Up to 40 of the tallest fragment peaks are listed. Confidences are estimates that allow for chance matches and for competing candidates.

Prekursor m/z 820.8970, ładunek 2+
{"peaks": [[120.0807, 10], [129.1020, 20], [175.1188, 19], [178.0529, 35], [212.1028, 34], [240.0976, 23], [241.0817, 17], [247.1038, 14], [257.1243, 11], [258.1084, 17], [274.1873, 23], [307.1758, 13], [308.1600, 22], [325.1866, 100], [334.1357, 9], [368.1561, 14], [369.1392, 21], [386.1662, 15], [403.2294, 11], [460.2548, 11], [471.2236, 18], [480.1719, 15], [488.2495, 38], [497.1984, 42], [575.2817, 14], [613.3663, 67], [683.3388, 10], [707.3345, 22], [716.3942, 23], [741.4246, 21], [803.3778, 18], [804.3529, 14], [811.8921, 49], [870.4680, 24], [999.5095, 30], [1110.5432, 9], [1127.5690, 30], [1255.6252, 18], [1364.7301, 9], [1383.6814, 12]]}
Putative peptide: QEQQQEEQPLEVR (confident, 99%)
Modifications: none; Formula: C67H109N21O27; Theoretical neutral mass: 1639.7802 Da; Matched intensity: 52%; Observed mass: 1639.779 Da; Termini: one end was not made by the enzyme
Fragment assignments: 175.12 -> y1, 240.10 -> b2-H2O, 241.08 -> b2-NH3, 257.12 -> internal-QQ, 258.11 -> b2, 274.19 -> y2, 368.16 -> b3-H2O, 369.14 -> b3-NH3, 386.17 -> b3, 403.23 -> y3, 497.20 -> b4-NH3, 613.37 -> y5, 683.34 -> y11-H2O(2+), 741.42 -> y6, 811.89 -> precursor-H2O(2+), 870.47 -> y7, 999.51 -> y8, 1110.54 -> y9-NH3, 1127.57 -> y9, 1255.63 -> y10, 1383.68 -> y11

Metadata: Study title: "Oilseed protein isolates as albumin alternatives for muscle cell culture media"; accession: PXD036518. Digest: trypsin. Spectra from Orbitrap Exploris 480, fragmentation method HCD.